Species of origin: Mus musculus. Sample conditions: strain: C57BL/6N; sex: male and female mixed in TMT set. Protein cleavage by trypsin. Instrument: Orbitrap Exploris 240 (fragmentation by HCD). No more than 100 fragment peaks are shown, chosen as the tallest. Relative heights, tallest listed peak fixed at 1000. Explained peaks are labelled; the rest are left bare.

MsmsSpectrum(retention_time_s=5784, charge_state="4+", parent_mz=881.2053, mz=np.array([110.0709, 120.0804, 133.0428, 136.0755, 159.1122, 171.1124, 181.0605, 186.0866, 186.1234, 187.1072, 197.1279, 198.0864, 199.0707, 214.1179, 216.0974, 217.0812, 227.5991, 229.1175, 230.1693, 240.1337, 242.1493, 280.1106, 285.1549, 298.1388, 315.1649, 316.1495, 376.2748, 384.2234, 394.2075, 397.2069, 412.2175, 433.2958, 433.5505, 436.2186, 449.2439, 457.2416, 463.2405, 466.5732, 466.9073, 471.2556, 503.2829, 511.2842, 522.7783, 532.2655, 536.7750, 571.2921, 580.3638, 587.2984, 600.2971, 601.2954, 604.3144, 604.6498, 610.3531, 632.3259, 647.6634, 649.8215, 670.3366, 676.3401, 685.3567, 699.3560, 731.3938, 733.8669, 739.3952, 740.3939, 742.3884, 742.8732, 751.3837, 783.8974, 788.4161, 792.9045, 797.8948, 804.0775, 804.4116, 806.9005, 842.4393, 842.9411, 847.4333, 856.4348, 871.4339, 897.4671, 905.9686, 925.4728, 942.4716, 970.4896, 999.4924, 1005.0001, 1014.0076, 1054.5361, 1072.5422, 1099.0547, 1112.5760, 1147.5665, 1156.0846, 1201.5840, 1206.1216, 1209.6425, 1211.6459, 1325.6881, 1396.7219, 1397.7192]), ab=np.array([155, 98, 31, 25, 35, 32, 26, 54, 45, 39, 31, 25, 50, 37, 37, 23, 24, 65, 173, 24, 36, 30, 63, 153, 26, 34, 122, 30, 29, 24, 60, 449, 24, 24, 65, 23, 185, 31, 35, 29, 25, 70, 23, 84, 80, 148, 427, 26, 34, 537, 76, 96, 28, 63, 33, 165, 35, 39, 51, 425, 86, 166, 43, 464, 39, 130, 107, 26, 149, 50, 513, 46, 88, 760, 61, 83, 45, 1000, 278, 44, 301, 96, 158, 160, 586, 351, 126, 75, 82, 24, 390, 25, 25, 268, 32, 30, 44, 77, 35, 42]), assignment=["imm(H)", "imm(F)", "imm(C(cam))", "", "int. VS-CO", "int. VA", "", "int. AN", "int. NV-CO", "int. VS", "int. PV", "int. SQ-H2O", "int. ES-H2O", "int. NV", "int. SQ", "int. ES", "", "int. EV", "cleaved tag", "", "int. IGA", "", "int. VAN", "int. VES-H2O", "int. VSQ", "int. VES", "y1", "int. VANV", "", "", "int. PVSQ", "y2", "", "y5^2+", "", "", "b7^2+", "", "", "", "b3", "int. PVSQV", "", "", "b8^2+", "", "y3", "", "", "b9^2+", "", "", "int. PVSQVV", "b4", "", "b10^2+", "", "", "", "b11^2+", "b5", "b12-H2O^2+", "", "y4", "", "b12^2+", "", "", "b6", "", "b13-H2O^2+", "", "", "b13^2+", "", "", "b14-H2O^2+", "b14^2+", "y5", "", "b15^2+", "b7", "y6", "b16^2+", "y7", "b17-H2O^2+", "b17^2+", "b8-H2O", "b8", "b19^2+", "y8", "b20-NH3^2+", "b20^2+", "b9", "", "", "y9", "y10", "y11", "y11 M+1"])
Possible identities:
* [TMT6plex]-AMAEVGHFEPVSQVVESVANVIGAMC[Carbamidomethyl]FGK[TMT6plex] (firm)
Formula: C150[13C]8H251N37[15N]2O45S3 | Theoretical neutral mass: 3520.7922 Da | Intensity explained: 86% | Bonds covered: 26 of 28 | Protein match: Cytochrome P450 1A2 (Cyp1a2, P00186) | Neutral mass: 3520.792 Da | Stretches of unproven order: A1-A3